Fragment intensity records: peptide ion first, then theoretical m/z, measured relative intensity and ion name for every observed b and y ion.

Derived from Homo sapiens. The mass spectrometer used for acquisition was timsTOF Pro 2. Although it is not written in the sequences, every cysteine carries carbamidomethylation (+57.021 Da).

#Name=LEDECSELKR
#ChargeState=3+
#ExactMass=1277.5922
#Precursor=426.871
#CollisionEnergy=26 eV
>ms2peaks
303.214: 26 y2
316.690: 100 y5^2
416.298: 25 y3
461.227: 39 y7^2
518.740: 54 y8^2
545.341: 16 y4
583.261: 35 y9^2
632.373: 83 y5
734.266: 26 b6
792.403: 88 y6
921.446: 22 y7
1036.473: 40 y8

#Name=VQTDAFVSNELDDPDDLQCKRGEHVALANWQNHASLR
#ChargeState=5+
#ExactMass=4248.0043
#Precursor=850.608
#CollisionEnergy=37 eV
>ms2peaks
228.134: 50 b2
292.169: 41 y5^2
375.235: 41 y3
444.209: 47 b4
446.272: 47 y4
506.260: 57 y8^2
515.246: 100 b5
563.281: 28 y9^2
583.331: 16 y5
655.342: 56 y11^2
662.314: 88 b6
690.860: 44 y12^2
697.374: 83 y6
761.383: 43 b7
825.433: 18 y7
848.415: 24 b8
962.458: 58 b9
980.006: 8 y17^2
1011.512: 62 y8
1091.500: 50 b10
1124.069: 28 y19^2
1125.555: 42 y9
1188.099: 55 y20^2
1196.592: 28 y10
1244.641: 33 y21^2
1309.676: 33 y11
1359.667: 41 y23^2
1380.713: 15 y12
1408.194: 39 y24^2
1479.781: 30 y13

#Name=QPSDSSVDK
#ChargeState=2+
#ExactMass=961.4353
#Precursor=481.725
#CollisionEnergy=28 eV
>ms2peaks
262.140: 100 y2
361.208: 44 y3
448.240: 76 y4
535.272: 76 y5
602.242: 53 b6
737.331: 44 y7

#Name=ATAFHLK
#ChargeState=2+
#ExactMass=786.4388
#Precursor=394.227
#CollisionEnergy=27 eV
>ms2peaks
260.197: 65 y2
397.256: 31 y3
544.324: 100 y4
615.361: 59 y5
716.409: 52 y6

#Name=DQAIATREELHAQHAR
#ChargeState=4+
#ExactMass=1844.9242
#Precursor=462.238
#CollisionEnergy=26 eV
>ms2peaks
244.093: 31 b2
246.156: 8 y2
315.130: 23 b3
360.188: 12 y6^2
383.215: 17 y3
416.730: 21 y7^2
511.274: 26 y4
582.311: 100 y5
709.866: 38 y12^2
719.370: 18 y6
766.408: 28 y13^2
801.927: 17 y14^2
832.454: 9 y7
1090.539: 10 y9

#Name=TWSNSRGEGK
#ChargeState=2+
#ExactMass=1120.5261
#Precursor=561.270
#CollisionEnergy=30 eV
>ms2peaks
288.134: 29 b2
546.299: 30 y5
633.331: 35 y6
747.374: 41 y7
789.364: 24 b7
834.406: 100 y8
918.406: 23 b8
975.428: 27 b9
1020.486: 59 y9

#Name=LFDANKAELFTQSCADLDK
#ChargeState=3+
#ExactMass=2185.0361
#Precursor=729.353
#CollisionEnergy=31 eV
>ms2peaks
261.160: 25 b2
262.140: 26 y2
375.224: 13 y3
376.187: 22 b3
404.679: 27 y7^2
445.224: 35 b8^2
447.224: 8 b4
468.708: 35 y8^2
490.251: 29 y4
501.766: 34 b9^2
519.232: 27 y9^2
561.267: 34 b5
561.288: 26 y5
575.301: 29 b10^2
592.766: 49 y10^2
625.824: 43 b11^2
649.308: 20 y11^2
689.362: 19 b6
689.854: 32 b12^2
721.319: 50 y6
733.370: 25 b13^2
749.348: 20 y13^2
760.399: 20 b7
808.351: 100 y7
813.385: 28 b14^2
813.396: 29 y14^2
870.417: 42 y15^2
889.441: 45 b8
905.936: 21 y16^2
906.417: 27 b16^2
936.409: 23 y8
963.449: 46 y17^2
1002.525: 41 b9
1020.473: 10 b18^2
1036.983: 24 y18^2
1037.457: 32 y9
1149.594: 24 b10
1184.525: 22 y10
1250.642: 15 b11
1297.609: 12 y11
1378.700: 17 b12
1426.652: 28 y12
1497.689: 10 y13
1625.784: 18 y14

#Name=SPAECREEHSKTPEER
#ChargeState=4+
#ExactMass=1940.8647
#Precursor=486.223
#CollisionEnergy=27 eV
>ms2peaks
304.162: 17 y2
316.156: 50 y5^2
433.204: 27 y3
492.249: 14 y8^2
530.257: 100 y4
548.727: 38 b9^2
621.291: 50 y10^2
631.305: 51 y5
759.400: 47 y6
779.357: 26 y12^2
846.432: 15 y7
884.384: 23 b15^2
983.490: 37 y8
1112.533: 29 y9

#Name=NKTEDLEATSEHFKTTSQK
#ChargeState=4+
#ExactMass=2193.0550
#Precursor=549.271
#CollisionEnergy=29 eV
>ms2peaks
243.145: 71 b2
344.193: 43 b3
362.203: 38 y3
463.251: 34 y4
473.235: 40 b4
488.764: 34 y8^2
545.257: 25 b10^2
553.285: 29 y9^2
564.299: 36 y5
588.262: 100 b5
596.801: 68 y10^2
609.778: 35 b11^2
647.325: 75 y11^2
682.844: 37 y12^2
692.394: 33 y6
701.346: 46 b6
747.365: 39 y13^2
803.907: 50 y14^2
830.389: 23 b7
839.462: 12 y7
861.421: 22 y15^2
901.426: 15 b8
976.521: 38 y8
1089.506: 27 b10
1105.564: 26 y9
1192.596: 32 y10

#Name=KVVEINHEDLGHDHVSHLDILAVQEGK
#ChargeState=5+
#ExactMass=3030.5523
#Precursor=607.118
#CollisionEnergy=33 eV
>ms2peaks
204.134: 20 y2
333.177: 30 y3
342.208: 18 b6^2
410.737: 30 b7^2
456.282: 39 b4
461.235: 24 y4
475.259: 31 b8^2
532.772: 12 b9^2
560.304: 52 y5
569.366: 19 b5
631.341: 100 y6
655.359: 26 y12^2
683.409: 25 b6
686.354: 46 b12^2
704.893: 19 y13^2
743.868: 26 b13^2
744.425: 56 y7
773.423: 19 y14^2
812.397: 23 b14^2
820.468: 29 b7
857.509: 33 y8
861.932: 39 b15^2
972.536: 28 y9
973.977: 37 b17^2
1064.537: 25 b9
1085.620: 8 y10
1088.032: 33 b19^2
1106.553: 38 y20^2
1144.575: 16 b20^2